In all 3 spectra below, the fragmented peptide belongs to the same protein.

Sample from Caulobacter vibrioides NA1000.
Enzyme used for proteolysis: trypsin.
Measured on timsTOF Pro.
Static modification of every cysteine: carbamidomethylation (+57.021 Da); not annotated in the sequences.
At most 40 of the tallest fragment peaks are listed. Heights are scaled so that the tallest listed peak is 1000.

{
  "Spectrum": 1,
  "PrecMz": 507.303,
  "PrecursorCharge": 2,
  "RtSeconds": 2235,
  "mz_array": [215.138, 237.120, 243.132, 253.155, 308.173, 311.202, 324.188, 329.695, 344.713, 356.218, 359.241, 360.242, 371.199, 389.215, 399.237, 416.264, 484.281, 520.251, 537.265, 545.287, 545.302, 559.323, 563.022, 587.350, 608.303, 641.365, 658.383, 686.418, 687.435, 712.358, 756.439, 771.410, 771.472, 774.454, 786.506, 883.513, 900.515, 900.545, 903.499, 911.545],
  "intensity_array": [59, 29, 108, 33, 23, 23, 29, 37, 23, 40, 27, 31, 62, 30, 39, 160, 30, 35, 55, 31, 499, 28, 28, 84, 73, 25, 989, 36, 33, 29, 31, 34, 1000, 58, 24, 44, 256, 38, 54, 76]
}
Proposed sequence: IEILEQLR
How sure: 99%
Peak identities:
m/z 771.472: y6
m/z 658.383: y5
m/z 545.302: y4
m/z 900.515: y7
m/z 416.264: y3
m/z 243.132: b2
m/z 215.138: a2
m/z 356.218: b3
m/z 399.237: y3-17
m/z 329.695: y5(2+)
m/z 641.365: y5-17

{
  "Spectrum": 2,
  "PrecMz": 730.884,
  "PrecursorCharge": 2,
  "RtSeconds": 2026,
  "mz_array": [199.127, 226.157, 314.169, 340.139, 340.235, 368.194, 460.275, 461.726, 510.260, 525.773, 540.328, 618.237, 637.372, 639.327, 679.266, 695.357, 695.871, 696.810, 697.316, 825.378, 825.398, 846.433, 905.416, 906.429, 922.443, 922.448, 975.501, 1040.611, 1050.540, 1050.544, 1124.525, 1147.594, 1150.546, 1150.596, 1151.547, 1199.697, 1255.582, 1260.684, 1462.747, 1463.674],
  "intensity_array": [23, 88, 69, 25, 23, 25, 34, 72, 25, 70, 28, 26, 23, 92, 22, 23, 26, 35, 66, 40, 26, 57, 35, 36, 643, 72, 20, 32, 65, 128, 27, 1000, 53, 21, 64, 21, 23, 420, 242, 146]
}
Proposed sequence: AELPKPGEMSFVR
How sure: 99%
Peak identities:
m/z 1147.594: y10
m/z 922.443: y8
m/z 1260.684: y11
m/z 639.327: y5
m/z 226.157: internal-PK
m/z 461.726: y8(2+)
m/z 525.773: y9(2+)
m/z 314.169: b3
m/z 1050.540: y9
m/z 905.416: y8-17
m/z 825.398: y7
m/z 695.357: y12(2+)

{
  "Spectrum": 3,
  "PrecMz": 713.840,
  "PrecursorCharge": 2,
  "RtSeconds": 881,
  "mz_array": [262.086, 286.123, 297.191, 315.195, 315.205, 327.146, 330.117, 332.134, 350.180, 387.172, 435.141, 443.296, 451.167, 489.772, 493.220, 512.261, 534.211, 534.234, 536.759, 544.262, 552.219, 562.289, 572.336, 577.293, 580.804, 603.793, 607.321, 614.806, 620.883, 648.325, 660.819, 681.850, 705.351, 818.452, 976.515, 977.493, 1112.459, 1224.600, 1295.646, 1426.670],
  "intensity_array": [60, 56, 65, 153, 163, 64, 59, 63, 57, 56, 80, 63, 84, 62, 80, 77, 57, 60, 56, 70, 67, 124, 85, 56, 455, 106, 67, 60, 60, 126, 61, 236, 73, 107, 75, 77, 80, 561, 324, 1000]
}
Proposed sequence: MATM[+15.9949]TGM[+15.9949]VEKPAK
How sure: 99%
Peak identities:
m/z 1426.670: precursor
m/z 1224.600: y11
m/z 1295.646: y12
m/z 315.205: y3
m/z 648.325: y12(2+)
m/z 818.452: y7
m/z 603.793: y11-18(2+)
m/z 572.336: y5
m/z 451.167: b4
m/z 1112.459: b10
m/z 976.515: y9
m/z 552.219: b5
m/z 297.191: y3-18
m/z 443.296: y4
m/z 534.211: b5-18
m/z 286.123: b3-18
m/z 387.172: b4-64

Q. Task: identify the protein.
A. UTP--glucose-1-phosphate uridylyltransferase (CCNA_03752, A0A0H3CCD6).

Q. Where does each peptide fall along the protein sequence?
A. IEILEQLR (91-98), AELPKPGEMSFVR (99-111), MATMTGMVEKPAK (191-203).

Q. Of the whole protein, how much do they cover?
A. 34 of 298 amino acid residues (11%).